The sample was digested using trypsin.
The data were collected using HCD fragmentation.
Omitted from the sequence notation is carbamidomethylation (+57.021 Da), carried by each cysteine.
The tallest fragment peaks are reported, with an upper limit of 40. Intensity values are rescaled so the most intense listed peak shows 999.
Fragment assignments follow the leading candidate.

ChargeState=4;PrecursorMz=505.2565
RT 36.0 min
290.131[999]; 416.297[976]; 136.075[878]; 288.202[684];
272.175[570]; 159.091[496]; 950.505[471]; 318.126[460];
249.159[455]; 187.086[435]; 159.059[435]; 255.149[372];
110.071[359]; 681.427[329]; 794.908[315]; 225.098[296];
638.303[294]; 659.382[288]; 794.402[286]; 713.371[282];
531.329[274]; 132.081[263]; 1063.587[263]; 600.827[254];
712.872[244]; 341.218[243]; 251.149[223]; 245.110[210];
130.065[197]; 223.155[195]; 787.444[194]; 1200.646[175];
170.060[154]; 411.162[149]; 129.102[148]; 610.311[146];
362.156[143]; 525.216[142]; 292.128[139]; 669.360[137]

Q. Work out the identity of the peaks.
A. 416.297 is y3 +LRK, 531.329 is y4 +D, 659.382 is y5 +Q, 787.444 is y6 +Q, 950.505 is y7 +Y, 1063.587 is y8 +I, 1200.646 is y9 +H, 600.827 is y9++, 669.360 is y10++ +H, 712.872 is y11++ +S, 794.402 is y12++ +Y, 318.126 is b2 +MW, 129.102 is y1-H2O, 290.131 is a2, 223.155 is HI-CO internal, 225.098 is SH internal, 251.149 is HI internal, 292.128 is YQ internal, 362.156 is SHH internal, 525.216 is YSHH internal, 110.071 is imm H, 136.075 is imm Y, 159.091 is imm W, 713.371 is y11++ iso1, 794.908 is y12++ iso1

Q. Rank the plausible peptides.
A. {"MWIYSHHIYQQDLRK": 0.99}

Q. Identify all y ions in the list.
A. y3, y4, y5, y6, y7, y8, y9, y10, y11 and y12.

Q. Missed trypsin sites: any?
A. Missed sites: 1, after R14.